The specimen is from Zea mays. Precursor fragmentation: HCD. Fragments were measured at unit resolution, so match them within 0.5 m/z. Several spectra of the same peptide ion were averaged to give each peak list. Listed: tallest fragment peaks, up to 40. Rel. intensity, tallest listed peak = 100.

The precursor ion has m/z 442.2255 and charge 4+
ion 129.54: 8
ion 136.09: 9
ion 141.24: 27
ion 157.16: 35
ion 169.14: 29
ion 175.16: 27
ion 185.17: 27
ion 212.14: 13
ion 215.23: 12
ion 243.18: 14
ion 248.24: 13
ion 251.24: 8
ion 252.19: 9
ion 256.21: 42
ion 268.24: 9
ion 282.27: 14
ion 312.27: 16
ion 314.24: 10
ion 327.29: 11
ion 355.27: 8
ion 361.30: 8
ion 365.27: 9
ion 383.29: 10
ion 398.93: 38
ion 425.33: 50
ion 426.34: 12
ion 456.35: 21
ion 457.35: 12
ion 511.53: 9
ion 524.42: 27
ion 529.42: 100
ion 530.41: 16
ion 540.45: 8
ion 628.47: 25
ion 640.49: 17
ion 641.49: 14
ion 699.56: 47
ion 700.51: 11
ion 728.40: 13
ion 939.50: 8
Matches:
* GM(ox)AYLHNEPNVVIHR	90%
Elemental formula: C77H120N24O22S
Monoisotopic mass: 1764.8730 Da
Matched intensity: 24%
Order taken from the database: G1-V11
Peaks accounted for: 425.33 -> y3, 157.16 -> y1-H2O, 524.42 -> y4, 175.16 -> y1, 312.27 -> y2, 248.24 -> a3, 426.34 -> y3 iso1, 136.09 -> Y immonium